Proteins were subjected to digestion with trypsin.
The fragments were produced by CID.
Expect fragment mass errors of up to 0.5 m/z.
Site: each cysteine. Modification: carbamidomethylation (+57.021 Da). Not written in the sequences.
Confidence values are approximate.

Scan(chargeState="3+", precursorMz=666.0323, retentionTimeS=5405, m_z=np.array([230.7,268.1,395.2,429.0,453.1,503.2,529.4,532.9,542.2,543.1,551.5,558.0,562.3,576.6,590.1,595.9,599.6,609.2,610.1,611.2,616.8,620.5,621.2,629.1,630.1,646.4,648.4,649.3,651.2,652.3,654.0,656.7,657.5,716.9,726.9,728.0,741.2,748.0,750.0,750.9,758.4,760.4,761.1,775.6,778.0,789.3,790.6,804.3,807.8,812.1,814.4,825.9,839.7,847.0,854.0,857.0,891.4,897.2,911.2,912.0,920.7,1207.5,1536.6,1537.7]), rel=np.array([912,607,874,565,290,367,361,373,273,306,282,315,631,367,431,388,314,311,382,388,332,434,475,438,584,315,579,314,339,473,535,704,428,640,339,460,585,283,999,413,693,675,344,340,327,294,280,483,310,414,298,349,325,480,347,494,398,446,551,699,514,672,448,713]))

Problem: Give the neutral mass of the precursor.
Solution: A neutral mass of 1995.075 Da follows from (m/z − 1.00728) × 3.

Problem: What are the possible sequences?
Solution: (myr)-GNVQERPSETIDRER
Estimated confidence: probable, 85%
Lower-ranked matches: none in contention

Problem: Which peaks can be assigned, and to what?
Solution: 268.1 b1, 453.1 a3, 503.2 y8^2, 551.5 y9^2, 630.1 y10^2, 758.4 y12^2, 789.3 y6, 807.8 y13^2, 847.0 b13^2, 1207.5 b9